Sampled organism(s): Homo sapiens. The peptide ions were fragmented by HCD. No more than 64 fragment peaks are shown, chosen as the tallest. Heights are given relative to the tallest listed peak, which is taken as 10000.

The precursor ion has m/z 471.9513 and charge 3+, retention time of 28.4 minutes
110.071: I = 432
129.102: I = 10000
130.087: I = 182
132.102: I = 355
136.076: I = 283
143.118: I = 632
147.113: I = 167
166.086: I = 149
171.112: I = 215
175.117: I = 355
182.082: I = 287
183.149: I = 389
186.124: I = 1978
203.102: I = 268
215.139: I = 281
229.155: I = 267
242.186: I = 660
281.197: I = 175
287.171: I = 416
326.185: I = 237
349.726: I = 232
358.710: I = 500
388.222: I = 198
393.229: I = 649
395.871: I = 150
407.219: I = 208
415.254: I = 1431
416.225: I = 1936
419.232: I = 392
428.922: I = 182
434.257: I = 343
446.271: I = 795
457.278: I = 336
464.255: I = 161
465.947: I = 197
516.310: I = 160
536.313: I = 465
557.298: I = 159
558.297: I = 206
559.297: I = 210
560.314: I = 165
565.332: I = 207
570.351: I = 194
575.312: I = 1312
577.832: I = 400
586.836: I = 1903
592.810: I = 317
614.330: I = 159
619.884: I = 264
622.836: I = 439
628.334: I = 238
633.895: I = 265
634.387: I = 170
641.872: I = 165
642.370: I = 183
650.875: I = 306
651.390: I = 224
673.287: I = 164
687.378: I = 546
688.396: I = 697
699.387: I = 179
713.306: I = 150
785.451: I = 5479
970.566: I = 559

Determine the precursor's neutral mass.
The expression (m/z − 1.00728) × 3 evaluates to 1412.832 Da.

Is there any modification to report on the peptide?
None to report.

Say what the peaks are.
175.117: y_1, 242.186: b_2, 287.171: internal TGK, 393.229: y_7 2+, 434.257: y_12 3+, 446.271: y_4, 457.278: y_8 2+, 465.947: precursor-H2O 3+, 536.313: y_10 2+, 557.298: y_5-H2O, 575.312: y_5, 577.832: y_11-H2O 2+, 586.836: y_11 2+, 641.872: y_12-H2O 2+, 642.370: y_12-NH3 2+, 650.875: y_12 2+, 688.396: y_6, 785.451: y_7, 970.566: y_9

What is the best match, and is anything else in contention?
#1 LKTTGKPIEASIR (high, 99%)